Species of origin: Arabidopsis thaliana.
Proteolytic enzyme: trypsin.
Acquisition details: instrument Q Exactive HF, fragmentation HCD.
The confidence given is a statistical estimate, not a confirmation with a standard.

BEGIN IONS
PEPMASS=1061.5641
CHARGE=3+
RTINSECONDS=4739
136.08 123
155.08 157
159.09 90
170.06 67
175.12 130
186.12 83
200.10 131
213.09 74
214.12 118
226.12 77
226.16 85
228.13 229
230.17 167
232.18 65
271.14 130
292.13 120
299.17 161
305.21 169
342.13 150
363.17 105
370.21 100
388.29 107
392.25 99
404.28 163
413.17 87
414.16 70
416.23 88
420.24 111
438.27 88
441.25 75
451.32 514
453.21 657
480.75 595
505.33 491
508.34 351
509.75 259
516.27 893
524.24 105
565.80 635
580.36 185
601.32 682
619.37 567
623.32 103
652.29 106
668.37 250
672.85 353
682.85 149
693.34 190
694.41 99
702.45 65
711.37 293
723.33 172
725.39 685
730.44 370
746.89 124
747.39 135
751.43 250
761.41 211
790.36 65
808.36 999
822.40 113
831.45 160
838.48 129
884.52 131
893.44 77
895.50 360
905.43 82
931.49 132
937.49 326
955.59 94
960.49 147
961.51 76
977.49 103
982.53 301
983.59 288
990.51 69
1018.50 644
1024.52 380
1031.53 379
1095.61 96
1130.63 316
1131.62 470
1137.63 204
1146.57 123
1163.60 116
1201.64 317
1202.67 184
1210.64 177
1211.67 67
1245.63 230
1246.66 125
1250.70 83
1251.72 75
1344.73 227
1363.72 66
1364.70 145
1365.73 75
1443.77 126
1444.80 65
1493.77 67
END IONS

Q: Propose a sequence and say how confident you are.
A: [TMTpro]-SINPDEAVAYGAAVQAAILSGEGNEK[TMTpro] [high]

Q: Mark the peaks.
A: 136.08 [immonium Y]; 200.10 [int(GAA)]; 271.14 [int(QAA)]; 292.13 [int(AYG)]; 299.17 [int(AVQ)]; 305.21 [tag ion]; 342.13 [int(PDE)]; 363.17 [int(AYGA)]; 370.21 [int(AAVQ)]; 392.25 [b1]; 413.17 [int(PDEA)]; 451.32 [y1]; 505.33 [b2]; 580.36 [y2]; 619.37 [b3]; 694.41 [y3]; 751.43 [y4]; 831.45 [b5]; 937.49 [y6]; 960.49 [b6]; 982.53 [y17-H2O^2]; 1024.52 [y7]; 1031.53 [b7]; 1201.64 [b9]; 1250.70 [y9]; 1364.70 [b10]

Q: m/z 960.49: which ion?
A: Identity of m/z 960.49: b6 - the first 6 residues (SINPDE), charge 1+.

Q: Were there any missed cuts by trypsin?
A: None present.